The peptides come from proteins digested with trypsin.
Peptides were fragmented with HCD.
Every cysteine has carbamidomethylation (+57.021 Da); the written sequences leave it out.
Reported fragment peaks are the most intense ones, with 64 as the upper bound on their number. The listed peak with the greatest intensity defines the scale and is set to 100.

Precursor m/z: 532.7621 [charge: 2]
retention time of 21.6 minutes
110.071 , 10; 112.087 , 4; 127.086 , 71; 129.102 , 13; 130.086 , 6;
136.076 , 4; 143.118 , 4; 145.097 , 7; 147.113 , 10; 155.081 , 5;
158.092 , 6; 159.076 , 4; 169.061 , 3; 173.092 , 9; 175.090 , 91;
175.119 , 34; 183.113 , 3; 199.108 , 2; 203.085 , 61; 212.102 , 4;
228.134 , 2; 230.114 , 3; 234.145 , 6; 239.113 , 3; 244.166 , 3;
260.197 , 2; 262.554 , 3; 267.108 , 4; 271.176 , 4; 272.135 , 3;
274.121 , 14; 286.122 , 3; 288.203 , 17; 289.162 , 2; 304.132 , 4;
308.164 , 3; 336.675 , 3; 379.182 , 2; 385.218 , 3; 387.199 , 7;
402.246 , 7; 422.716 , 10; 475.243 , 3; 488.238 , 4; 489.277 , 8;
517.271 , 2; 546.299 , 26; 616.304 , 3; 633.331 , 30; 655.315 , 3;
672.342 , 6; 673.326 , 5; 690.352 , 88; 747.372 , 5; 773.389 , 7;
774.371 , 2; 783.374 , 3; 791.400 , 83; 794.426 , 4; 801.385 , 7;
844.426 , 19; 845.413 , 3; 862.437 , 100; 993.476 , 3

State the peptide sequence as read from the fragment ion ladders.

The precursor, m/z 532.7621 with charge state 2+, has neutral mass 1063.510 Da.

With water plus a proton (19.018) as the starting point, the y ladder from the C-terminus reads:
y1 175.119: +156.101 = R
y2 288.203: +113.084 = L/I
y3 402.246: +114.043 = N
y4 489.277: +87.031 = S
y5 546.299: +57.022 = G
y6 633.331: +87.032 = S
y7 690.352: +57.021 = G
y8 791.400: +101.048 = T
y9 862.437: +71.037 = A
y10 993.476: +131.039 = M
MH+ exceeds the last y ion by 71.04, corresponding to A

Starting from a proton (1.007), the b series reads from the N-terminus:
b2 203.085: +202.078 = maybe A + M, or D + S, or T + T; order not shown
b3 274.121: +71.036 = A

The peptide that matches is AMATGSGSNLR, with a calculated mass of 1063.508 Da. Note that the steps do not separate L from I.

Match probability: 99%
Marked peaks: y9 = 862.437, a2 = 175.090, y7 = 690.352, y8 = 791.400, b2 = 203.085, y1 = 175.119, y6 = 633.331, y5 = 546.299, y9-H2O = 844.426, y2 = 288.203, b3 = 274.121, y9-H2O++ = 422.716, int. AT = 173.092, y4 = 489.277, int. AT-CO = 145.097, y3 = 402.246, y8-H2O++ = 387.199, y8-H2O = 773.389, y1-NH3 = 158.092, y7-H2O = 672.342, y7-NH3 = 673.326, int. AT-H2O = 155.081, int. ATG-H2O = 212.102, y2-NH3 = 271.176, int. TG = 159.076, Imm-R-NH3 = 112.087, y10-H2O++ = 488.238, int. MAT = 304.132, y10 = 993.476, y3-NH3 = 385.218, y7-H2O++ = 336.675, int. ATG = 230.114, int. MAT-H2O = 286.122, y6-NH3 = 616.304, y9-NH3 = 845.413, y6-H2O++ = 308.164, int. NL = 228.134, y8-NH3 = 774.371